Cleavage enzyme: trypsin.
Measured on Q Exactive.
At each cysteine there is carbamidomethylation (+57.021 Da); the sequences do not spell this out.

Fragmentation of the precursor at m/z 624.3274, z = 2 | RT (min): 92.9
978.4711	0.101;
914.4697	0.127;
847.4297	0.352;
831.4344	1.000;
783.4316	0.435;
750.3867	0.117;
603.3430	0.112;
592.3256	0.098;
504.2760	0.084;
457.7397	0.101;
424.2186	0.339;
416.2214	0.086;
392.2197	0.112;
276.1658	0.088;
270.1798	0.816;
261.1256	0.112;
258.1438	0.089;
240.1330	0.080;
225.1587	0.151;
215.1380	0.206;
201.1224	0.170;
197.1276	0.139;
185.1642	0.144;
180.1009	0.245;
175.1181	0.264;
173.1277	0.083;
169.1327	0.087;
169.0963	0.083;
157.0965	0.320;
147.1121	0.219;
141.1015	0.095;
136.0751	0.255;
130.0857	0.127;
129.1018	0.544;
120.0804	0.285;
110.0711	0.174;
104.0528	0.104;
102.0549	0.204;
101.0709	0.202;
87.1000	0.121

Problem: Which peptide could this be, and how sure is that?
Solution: GVLMPM(+15.99)VETVR
Probability correct: 0.95

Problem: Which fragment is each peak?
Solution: y(1) 175.1181, y(4) 504.2760, y(5) 603.3430, y(7) 847.4297, y(7)++ 424.2186, y(8) 978.4711, b(2) 157.0965, b(3) 270.1798, y(7)-CH4SO 783.4316, y(7)-CH4SO++ 392.2197, y(8)-CH4SO 914.4697, a(2) 129.1018, precursor-CH4SO++ 592.3256, imm E 102.0549, imm M 104.0528

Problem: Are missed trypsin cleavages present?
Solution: No.

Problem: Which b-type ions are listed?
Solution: b2 and b3.

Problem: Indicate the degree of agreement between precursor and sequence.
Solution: m/z (calc) = 624.3280; error = -0.9 ppm.